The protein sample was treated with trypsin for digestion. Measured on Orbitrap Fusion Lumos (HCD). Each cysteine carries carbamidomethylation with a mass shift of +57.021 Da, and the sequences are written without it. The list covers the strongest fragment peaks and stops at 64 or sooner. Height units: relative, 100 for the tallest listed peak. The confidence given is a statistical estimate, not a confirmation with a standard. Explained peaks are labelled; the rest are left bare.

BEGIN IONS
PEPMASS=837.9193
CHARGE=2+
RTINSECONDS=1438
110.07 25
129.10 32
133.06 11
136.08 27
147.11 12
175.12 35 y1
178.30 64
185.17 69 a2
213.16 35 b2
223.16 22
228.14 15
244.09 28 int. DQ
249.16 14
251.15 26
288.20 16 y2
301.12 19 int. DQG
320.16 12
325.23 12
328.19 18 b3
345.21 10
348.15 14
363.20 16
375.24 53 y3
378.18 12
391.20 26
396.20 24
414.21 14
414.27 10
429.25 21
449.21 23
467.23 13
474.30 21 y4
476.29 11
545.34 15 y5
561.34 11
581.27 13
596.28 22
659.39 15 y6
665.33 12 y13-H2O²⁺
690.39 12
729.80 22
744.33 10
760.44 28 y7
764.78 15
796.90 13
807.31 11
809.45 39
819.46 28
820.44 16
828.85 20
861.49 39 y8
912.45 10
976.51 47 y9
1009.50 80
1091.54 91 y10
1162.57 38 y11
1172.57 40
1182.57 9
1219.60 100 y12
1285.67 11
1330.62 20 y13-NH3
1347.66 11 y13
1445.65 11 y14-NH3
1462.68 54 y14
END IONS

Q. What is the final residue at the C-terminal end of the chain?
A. R, arginine.

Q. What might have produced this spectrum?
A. VIDQGADDTTNAVSIR
Chance of being right: 99%
Also possible: none found
Probably mixed in: GGIYIYPSTASHPQGK (2+, m/z 838.43): y1 147.11, b3 228.14, b4 391.20, y4 429.25, y9 912.45, y10 1009.50, y11 1172.57